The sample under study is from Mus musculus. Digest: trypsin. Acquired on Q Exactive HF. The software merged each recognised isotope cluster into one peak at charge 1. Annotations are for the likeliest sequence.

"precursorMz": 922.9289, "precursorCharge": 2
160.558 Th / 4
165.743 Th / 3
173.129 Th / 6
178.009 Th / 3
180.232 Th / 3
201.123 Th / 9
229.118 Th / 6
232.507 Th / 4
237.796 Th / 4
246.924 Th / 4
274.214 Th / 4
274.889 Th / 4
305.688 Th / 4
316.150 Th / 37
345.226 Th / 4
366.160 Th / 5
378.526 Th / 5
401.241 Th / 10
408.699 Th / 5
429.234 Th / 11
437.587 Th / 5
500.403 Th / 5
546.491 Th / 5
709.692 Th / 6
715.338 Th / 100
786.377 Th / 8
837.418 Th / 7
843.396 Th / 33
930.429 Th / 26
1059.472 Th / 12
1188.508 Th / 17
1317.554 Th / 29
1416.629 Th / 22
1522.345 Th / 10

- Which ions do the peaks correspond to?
  a2 173.129, b2 201.123, DI internal 229.118, b3 316.150, a4 401.241, b4 429.234, y6 715.338, y8 843.396, y9 930.429, b10 1059.472, y11 1188.508, y12 1317.554, y13 1416.629

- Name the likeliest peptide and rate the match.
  {"TVDIVEEESGAPGEEQR": "confident, 99%"}

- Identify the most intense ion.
  The signal at m/z 715.338 corresponds to y6, namely the last 6 residues (PGEEQR), charge 1+.